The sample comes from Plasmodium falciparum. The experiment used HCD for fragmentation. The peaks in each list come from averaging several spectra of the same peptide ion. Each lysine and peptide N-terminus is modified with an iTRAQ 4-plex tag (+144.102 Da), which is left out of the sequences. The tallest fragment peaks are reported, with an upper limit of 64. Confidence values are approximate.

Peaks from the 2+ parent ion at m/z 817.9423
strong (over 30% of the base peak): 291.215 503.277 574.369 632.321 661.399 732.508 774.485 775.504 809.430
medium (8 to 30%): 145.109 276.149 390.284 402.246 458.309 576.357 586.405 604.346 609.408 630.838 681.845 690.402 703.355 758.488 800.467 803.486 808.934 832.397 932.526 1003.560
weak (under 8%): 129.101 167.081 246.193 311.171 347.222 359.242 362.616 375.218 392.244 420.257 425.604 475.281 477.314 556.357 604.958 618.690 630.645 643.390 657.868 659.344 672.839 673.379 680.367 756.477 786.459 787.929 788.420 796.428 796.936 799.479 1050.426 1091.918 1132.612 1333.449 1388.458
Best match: MVQEAELNREK
Estimated confidence: 99%
Molecular formula: C63[13C]6H119N19[15N]2O22S
Share of listed intensity explained: 40%
Bonds covered: 10 of 10
Residues whose order the peaks leave open: none
Matched peaks:
m/z 145.109: whole tag
m/z 276.149: b1
m/z 291.215: y1
m/z 347.222: a2
m/z 375.218: b2
m/z 402.246: y5++
m/z 420.257: y2
m/z 475.281: a3
m/z 503.277: b3
m/z 576.357: y3
m/z 630.838: y9++
m/z 632.321: b4
m/z 672.839: b10++
m/z 673.379: y4-NH3
m/z 680.367: y10++
m/z 690.402: y4
m/z 703.355: b5
m/z 786.459: y5-NH3
m/z 803.486: y5
m/z 808.934: precursor-H2O++
m/z 809.430: precursor-NH3++
m/z 832.397: b6
m/z 932.526: y6
m/z 1003.560: y7
m/z 1132.612: y8